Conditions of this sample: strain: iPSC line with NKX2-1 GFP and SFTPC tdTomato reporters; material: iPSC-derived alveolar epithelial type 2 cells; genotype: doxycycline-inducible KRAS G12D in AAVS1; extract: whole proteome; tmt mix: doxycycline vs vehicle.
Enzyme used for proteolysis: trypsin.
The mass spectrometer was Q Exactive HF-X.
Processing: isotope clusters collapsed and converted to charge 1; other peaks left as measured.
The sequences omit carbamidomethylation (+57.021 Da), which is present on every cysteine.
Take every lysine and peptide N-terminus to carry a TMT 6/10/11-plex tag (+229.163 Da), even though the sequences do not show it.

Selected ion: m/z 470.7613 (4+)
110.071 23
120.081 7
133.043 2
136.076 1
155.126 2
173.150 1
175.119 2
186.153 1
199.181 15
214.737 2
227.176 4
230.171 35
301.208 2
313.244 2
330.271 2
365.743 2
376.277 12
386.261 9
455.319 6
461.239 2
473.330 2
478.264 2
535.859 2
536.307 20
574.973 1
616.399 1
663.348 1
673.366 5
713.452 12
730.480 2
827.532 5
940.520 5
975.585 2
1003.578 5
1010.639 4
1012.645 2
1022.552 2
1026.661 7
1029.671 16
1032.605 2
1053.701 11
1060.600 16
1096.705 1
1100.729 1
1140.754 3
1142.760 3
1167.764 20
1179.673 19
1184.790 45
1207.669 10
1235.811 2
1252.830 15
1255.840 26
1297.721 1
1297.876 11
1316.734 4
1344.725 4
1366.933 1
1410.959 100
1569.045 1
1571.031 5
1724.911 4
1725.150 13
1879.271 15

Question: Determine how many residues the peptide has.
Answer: 10 residues.

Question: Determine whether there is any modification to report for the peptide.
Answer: No, there is none to report.

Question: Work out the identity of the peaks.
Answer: 230.17 [tag ion]; 110.07 [Imm-H]; 536.31 [y2]; 1179.67 [a7]; 1060.60 [b6]; 376.28 [y1]; 1207.67 [b7]; 120.08 [Imm-F]; 673.37 [y3]; 1003.58 [b5]; 940.52 [p^2+]; 1316.73 [a8]; 1344.73 [b8]; 461.24 [b2]; 301.21 [b1]; 975.59 [a5]; 1032.61 [a6]; 133.04 [Imm-C(cam)]

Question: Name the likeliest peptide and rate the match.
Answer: ACQGKGFHCK (almost certain)

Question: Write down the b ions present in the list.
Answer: b1, b2, b5, b6, b7 and b8.